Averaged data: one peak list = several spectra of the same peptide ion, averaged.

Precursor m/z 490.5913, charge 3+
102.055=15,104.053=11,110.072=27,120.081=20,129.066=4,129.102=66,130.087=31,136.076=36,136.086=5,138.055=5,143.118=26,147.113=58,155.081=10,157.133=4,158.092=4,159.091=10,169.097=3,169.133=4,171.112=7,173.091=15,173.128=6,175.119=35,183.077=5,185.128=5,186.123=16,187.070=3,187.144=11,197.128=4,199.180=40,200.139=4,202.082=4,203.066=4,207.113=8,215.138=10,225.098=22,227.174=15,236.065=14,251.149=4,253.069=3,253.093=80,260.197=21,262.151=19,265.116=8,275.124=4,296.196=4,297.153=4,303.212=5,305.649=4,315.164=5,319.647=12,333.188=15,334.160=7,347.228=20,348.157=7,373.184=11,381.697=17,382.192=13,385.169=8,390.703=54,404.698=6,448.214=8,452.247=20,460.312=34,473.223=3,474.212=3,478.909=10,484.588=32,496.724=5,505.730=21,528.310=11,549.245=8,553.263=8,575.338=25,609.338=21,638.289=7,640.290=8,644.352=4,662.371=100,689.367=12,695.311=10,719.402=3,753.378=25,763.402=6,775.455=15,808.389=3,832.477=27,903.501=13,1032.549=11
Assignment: DHGKEAGLSDLSLK
Probability: 99%
PTMs: none
Calculated mass: 1468.7522 Da
Matched intensity: 59%
Cleavages seen: 11 of 13
From protein: Outer membrane protein W (ompW, P0A915)
Location: 137-150
Fragment matches: 147.113 [y1] | 260.197 [y2] | 347.228 [y3] | 460.312 [y4] | 575.338 [y5] | 662.371 [y6] | 775.455 [y7] | 832.477 [y8] | 1032.549 [y10] | 609.338 [y12++] | 452.247 [y13+++] | 253.093 [b2] | 638.289 [b6] | 319.647 [b6++] | 695.311 [b7] | 348.157 [b7++] | 808.389 [b8] | 404.698 [b8++] | 448.214 [b9++] | 505.730 [b10++] | 129.102 [y1-H2O] | 130.087 [y1-NH3] | 644.352 [y6-H2O] | 549.245 [b5-H2O] | 275.124 [b5-H2O++] | 496.724 [b10-H2O++] | 553.263 [b11-H2O++] | 225.098 [a2] | 484.588 [prec-H2O+++] | 129.066 [internal AG] | 143.118 [internal GL-CO] | 171.112 [internal GL] | 186.123 [internal GK] | 203.066 [internal SD] | 297.153 [internal GKE-H2O] | 315.164 [internal GKE] | 102.055 [Imm-E] | 110.072 [Imm-H]

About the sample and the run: Species of origin: Escherichia coli. Fragmentation type: HCD.